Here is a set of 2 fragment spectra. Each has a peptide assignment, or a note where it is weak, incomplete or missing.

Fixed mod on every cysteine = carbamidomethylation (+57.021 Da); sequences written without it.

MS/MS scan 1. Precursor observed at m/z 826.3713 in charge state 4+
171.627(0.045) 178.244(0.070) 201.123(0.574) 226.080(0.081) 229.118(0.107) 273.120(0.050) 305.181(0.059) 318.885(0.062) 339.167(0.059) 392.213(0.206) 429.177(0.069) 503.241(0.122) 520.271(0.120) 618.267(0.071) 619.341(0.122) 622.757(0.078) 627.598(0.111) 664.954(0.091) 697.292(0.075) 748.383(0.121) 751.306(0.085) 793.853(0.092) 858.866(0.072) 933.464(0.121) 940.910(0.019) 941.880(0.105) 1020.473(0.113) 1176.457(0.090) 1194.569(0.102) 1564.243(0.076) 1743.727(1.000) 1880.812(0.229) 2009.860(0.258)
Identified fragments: 1743.73: b14, 201.12: a2, 2009.86: b16, 1880.81: b15, 392.21: y4, 619.34: y6, 503.24: y5-NH3, 933.46: y9, 748.38: y7, 520.27: y5, 229.12: b2, 1194.57: y12, 305.18: y3, 273.12: int(SGQ), 940.91: b15²⁺
Potential peptides:
#1 DIENQYETQITQIEHEVSSSGQEVQSSAK plus a calcium ion in place of two protons (+37.947 Da), site not determined (tentative)
Precursor neutral mass: 3301.456 Da

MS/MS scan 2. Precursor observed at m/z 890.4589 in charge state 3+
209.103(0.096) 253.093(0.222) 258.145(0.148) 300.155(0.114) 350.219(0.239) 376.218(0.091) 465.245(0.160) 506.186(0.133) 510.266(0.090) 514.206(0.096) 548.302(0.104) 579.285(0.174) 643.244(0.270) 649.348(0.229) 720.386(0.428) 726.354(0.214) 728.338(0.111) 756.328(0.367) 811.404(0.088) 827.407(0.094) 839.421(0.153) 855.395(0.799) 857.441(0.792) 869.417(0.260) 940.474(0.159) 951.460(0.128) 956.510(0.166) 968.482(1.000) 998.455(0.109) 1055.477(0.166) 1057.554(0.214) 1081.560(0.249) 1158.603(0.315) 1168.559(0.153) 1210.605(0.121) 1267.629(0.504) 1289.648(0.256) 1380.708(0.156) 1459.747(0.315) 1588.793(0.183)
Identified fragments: 857.44: y8, 1267.63: b11, 720.39: y7, 1459.75: y14, 1158.60: y11, 869.42: b7, 1289.65: y12, 1081.56: b9, 350.22: b3, 649.35: y6, 253.09: int(HD), 1057.55: y10, 726.35: b6, 1588.79: y15, 579.29: b5, 956.51: y9, 465.25: b4, 1380.71: b12, 258.15: y2-NH3, 1210.61: b10, 300.16: int(EGL), 548.30: y5, 209.10: int(HA), 376.22: y3
Potential peptides:
#1 VIHDNFE(me)IVEGLMTTVHATTATQK (speculative)
#2 VIHDNFEIVE(me)GLMTTVHATTATQK (speculative)
Too few site-determining ions to place the modification firmly.
Precursor neutral mass: 2668.355 Da

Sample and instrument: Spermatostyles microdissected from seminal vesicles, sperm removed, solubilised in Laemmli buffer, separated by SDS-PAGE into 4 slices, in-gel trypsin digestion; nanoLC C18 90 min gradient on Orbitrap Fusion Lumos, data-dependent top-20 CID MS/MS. Proteolytic enzyme: trypsin. MS instrument: Orbitrap Fusion Lumos.